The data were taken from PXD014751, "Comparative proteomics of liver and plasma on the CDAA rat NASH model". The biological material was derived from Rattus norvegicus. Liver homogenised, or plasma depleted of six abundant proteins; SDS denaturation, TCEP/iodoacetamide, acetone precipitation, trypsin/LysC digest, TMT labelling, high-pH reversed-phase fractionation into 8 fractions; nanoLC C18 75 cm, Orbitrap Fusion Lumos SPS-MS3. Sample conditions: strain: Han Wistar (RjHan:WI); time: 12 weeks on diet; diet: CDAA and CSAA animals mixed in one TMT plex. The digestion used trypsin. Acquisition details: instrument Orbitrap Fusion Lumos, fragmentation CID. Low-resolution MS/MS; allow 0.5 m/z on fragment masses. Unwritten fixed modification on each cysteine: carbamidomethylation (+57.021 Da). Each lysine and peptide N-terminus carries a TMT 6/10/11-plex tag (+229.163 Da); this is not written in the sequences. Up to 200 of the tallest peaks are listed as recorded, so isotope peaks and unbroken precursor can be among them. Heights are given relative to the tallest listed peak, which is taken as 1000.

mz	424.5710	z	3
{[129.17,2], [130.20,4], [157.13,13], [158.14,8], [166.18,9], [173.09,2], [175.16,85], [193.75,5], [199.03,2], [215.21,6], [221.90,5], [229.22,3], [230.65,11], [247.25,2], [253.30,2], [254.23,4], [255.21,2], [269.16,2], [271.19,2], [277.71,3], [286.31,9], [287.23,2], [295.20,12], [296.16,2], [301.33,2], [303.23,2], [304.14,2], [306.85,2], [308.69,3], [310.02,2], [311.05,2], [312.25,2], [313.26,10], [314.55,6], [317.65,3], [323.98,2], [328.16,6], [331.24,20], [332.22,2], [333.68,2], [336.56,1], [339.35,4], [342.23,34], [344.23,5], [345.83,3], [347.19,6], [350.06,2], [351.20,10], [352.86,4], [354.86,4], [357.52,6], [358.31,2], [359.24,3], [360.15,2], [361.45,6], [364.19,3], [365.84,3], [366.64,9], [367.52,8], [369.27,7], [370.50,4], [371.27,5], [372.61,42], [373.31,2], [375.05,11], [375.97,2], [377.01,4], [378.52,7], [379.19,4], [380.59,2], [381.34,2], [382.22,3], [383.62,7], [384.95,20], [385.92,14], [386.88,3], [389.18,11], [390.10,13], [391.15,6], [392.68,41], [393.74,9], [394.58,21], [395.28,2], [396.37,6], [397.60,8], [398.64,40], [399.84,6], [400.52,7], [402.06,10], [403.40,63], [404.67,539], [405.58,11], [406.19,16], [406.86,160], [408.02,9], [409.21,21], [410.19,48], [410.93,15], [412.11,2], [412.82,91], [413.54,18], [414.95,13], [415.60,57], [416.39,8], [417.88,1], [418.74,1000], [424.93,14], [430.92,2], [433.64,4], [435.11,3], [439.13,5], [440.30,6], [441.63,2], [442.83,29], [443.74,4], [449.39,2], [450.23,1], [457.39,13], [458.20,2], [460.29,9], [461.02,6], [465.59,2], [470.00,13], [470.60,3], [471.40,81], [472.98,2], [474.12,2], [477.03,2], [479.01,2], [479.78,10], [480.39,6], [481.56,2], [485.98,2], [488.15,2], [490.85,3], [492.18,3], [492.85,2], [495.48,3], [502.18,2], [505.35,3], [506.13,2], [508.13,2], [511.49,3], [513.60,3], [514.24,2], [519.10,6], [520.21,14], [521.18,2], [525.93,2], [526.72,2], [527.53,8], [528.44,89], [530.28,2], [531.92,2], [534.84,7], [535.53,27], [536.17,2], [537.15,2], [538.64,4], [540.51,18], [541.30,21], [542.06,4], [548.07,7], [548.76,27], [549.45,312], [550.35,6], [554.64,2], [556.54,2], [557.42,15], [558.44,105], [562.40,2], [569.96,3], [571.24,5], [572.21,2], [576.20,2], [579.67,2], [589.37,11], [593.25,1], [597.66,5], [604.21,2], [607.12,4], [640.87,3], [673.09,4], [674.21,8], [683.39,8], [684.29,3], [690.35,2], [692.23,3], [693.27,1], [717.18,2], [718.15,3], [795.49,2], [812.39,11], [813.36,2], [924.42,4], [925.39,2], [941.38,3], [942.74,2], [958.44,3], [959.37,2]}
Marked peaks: y1 = 175.16, y2 = 331.24, b4++ = 342.23, b5++ = 406.86, prec-H2O+++ = 418.74, b6++ = 471.40, b7++ = 549.45
Peptide candidates:
#1 RAPEEERR | 0.99
Calculated mass: 1270.6945 Da; Matched intensity: 44%; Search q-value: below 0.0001; Taxon: Rattus norvegicus; Observed mass: 1270.691 Da; Stretches of unproven order: R1-E4